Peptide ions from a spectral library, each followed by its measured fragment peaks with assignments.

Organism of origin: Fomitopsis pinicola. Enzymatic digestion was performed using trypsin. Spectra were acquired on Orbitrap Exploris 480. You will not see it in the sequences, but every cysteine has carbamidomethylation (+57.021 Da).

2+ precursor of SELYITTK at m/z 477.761
120.081 (19) 126.055 (177) 129.102 (130)(y1-H2O) 130.086 (74)(y1-NH3) 136.076 (186)(immonium Y) 144.066 (63) 147.113 (196)(y1) 153.065 (26)
154.050 (246) 169.133 (21) 170.045 (17) 171.076 (250) 172.061 (27) 183.077 (39) 185.092 (29)(TT-H2O internal) 189.087 (1000)(a2)
197.129 (43)(IT-H2O internal) 199.071 (28)(b2-H2O) 200.103 (107) 203.104 (24)(TT internal) 215.139 (70)(IT internal) 217.082 (809)(b2) 226.529 (18) 226.560 (97)
230.150 (55)(y2-H2O) 237.124 (21) 243.135 (15)(EL internal) 248.161 (261)(y2) 249.160 (217)(LY-CO internal) 271.140 (19) 277.155 (277)(LY internal) 287.171 (18)
298.176 (36) 302.167 (16) 305.184 (18) 313.185 (36)(y5++) 330.165 (96)(b3) 331.200 (31)(y3-H2O) 333.181 (15) 342.901 (17)
349.208 (483)(y3) 360.192 (34)(YIT-H2O internal) 360.913 (53) 369.723 (14)(y6++) 378.204 (47)(YIT internal) 390.239 (32)(LYI internal) 406.203 (14) 443.237 (16)
444.281 (33)(y4-H2O) 461.239 (34) 462.292 (257)(y4) 473.277 (38) 486.306 (44) 491.289 (39)(LYIT internal) 556.312 (15) 574.333 (16)
607.349 (26)(y5-H2O) 625.356 (372)(y5) 682.426 (104) 720.437 (27) 738.439 (469)(y6) 753.461 (69) 849.476 (42)(y7-H2O) 867.482 (35)(y7)
Assignment confidence: 0.99

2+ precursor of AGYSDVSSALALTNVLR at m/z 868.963
136.076 (415)(immonium Y) 155.504 (60) 162.085 (61) 175.119 (77)(y1) 226.541 (1000) 226.573 (235) 389.164 (64)(SDVS internal) 494.186 (89)(b5)
602.361 (94)(y5) 613.415 (67) 619.415 (72) 715.446 (121)(y6) 786.478 (365)(y7) 787.495 (115) 899.567 (194)(y8) 970.604 (153)(y9)
1057.640 (246)(y10) 1058.630 (140) 1127.678 (72) 1144.671 (697)(y11) 1146.653 (87) 1243.727 (126)(y12) 1337.688 (91) 1356.494 (86)
1358.775 (126)(y13) 1445.752 (82)
Assignment confidence: 0.99

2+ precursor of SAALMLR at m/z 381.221
120.081 (94) 129.102 (170) 130.087 (108) 131.082 (755)(a2) 147.114 (126) 157.134 (93) 159.076 (441)(b2) 171.194 (102)
175.120 (188)(y1) 211.802 (107) 226.550 (1000) 261.202 (101) 285.173 (109) 362.825 (181) 419.245 (205)(y3) 532.329 (335)(y4)
603.361 (532)(y5)
Assignment confidence: 0.95